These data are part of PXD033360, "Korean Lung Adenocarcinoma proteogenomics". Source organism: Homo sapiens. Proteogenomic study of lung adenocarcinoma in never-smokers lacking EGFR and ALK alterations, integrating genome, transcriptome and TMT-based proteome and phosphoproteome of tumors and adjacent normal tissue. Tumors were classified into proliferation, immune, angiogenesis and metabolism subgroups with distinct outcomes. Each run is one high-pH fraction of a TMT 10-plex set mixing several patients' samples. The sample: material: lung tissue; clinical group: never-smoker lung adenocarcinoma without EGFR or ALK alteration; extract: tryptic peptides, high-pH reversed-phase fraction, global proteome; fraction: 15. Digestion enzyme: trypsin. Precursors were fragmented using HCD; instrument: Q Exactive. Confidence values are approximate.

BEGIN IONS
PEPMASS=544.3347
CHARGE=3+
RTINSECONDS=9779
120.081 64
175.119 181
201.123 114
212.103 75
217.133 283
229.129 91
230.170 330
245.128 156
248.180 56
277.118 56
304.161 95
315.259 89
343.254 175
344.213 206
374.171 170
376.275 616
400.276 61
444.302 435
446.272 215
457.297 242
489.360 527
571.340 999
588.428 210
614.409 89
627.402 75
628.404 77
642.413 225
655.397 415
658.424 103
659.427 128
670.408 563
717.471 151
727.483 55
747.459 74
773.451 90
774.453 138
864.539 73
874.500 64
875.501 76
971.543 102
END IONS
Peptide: [TMT6plex]-NLNVPFEVIK[TMT6plex] 0.99
Molecular formula: C71[13C]8H129N15[15N]2O19
Calculated mass: 1629.9860 Da
Precursor mass error: -2.3 ppm
Taxon: Homo sapiens
Precursor neutral mass: 1629.982 Da
Peptide ends: one end was not made by the enzyme
Order taken from the database: none
Interpreted peaks: 120.081 -> imm. F, 217.133 -> int PF-CO, 230.170 -> whole tag, 245.128 -> int PF, 277.118 -> int FE, 344.213 -> b1, 374.171 -> int PFE, 376.275 -> y1, 457.297 -> b2, 489.360 -> y2, 571.340 -> b3, 588.428 -> y3, 642.413 -> a4, 670.408 -> b4, 717.471 -> y4, 864.539 -> y5